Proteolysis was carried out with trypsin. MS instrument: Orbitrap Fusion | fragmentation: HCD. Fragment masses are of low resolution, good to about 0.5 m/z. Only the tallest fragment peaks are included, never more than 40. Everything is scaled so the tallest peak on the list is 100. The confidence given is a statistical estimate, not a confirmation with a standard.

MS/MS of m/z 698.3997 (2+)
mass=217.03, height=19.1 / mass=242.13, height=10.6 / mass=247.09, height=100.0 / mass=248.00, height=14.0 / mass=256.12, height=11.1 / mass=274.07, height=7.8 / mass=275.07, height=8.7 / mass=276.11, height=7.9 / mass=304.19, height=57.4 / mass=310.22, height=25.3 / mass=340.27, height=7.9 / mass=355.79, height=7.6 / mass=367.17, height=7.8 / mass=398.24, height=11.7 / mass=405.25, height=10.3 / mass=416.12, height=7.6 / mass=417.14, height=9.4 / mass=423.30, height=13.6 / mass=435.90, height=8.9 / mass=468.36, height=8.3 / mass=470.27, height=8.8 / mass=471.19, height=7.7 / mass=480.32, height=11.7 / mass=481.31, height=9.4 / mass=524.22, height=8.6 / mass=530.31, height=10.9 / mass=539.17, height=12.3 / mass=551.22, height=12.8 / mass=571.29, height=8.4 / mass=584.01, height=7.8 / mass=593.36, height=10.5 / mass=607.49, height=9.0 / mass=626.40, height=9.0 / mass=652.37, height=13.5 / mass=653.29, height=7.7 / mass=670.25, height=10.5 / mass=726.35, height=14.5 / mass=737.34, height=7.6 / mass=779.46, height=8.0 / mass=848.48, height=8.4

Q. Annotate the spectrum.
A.
247.09: y2
304.19: y3
417.14: y4
530.31: y5
726.35: y7
242.13: b3
470.27: b5
571.29: b6
670.25: b7
652.37: b7-H2O
848.48: b9-H2O

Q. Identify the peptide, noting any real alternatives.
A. ALGIDTVPVLIGPM (almost certain)

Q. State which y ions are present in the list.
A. y2, y3, y4, y5 and y7.

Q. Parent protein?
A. 5-methyltetrahydropteroyltriglutamate--homocysteine methyltransferase 3, chloroplastic (MS3, Q0WNZ5), residues 194 to 207; the same sequence is also encoded elsewhere (other genes: 3).

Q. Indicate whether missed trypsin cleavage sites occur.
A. Missed sites: 0.